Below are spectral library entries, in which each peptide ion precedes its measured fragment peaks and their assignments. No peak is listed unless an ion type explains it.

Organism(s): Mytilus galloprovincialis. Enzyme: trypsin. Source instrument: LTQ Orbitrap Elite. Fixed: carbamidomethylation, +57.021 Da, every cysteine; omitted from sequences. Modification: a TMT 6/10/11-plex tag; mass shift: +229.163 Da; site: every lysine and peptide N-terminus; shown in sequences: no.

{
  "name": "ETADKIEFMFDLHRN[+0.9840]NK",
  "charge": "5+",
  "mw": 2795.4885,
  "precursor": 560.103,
  "x": [102.055, 104.052, 110.071, 120.080, 230.170, 249.123, 251.121, 263.101, 277.118, 279.115, 294.166, 331.217, 359.212, 366.177, 376.275, 409.193, 441.243, 460.260, 473.291, 490.318, 522.277, 531.296, 588.316, 600.390, 605.345, 646.323, 744.416, 840.917, 881.469, 898.503, 975.584, 1003.580, 1011.587, 1087.580, 1088.668, 1109.584, 1116.663, 1126.613, 1217.713, 1245.706, 1273.681, 1364.779, 1392.774, 1404.722, 1523.808, 1551.790],
  "rel_int": [62, 64, 68, 435, 507, 18, 56, 22, 14, 14, 15, 27, 61, 20, 37, 14, 34, 91, 52, 317, 62, 129, 15, 21, 120, 310, 48, 22, 21, 86, 100, 1000, 257, 18, 201, 20, 370, 257, 188, 685, 331, 126, 148, 180, 37, 112],
  "ion": ["imm. E", "imm. M", "imm. H", "imm. F", "whole tag", "int EF-CO", "int FM-CO", "int FD", "int EF", "int FM", "int HR", "a1", "b1", "int DLH", "y1", "int HRN[+0.9840]", "y5-NH3++", "b2", "y2-NH3", "y2", "int DLHR", "b3", "y3-NH3", "int KIE", "y3", "b4", "y4-NH3", "y11++", "y5-NH3", "y5", "a5", "b5", "y6", "b14-H2O++", "a6", "y7-NH3", "b6", "y7", "a7", "b7", "y8", "a8", "b8", "y9", "b9", "y10"]
}
Reliability: high, 99%

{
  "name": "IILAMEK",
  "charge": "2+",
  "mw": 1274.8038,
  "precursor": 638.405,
  "x": [230.169, 298.210, 315.257, 343.252, 376.273, 428.341, 456.335, 487.304, 505.315, 541.424, 569.419, 612.462, 636.355, 640.455, 707.391, 743.503, 771.495, 820.474, 900.538, 933.559, 1275.800],
  "rel_int": [1000, 29, 316, 434, 159, 49, 276, 10, 98, 26, 184, 17, 128, 166, 151, 12, 44, 134, 27, 104, 73],
  "ion": ["whole tag", "int ILA", "a1", "b1", "y1", "a2", "b2", "y2-H2O", "y2", "a3", "b3", "a4", "y3", "b4", "y4", "a5", "b5", "y5", "b6", "y6", "prec"]
}
Reliability: high, 99%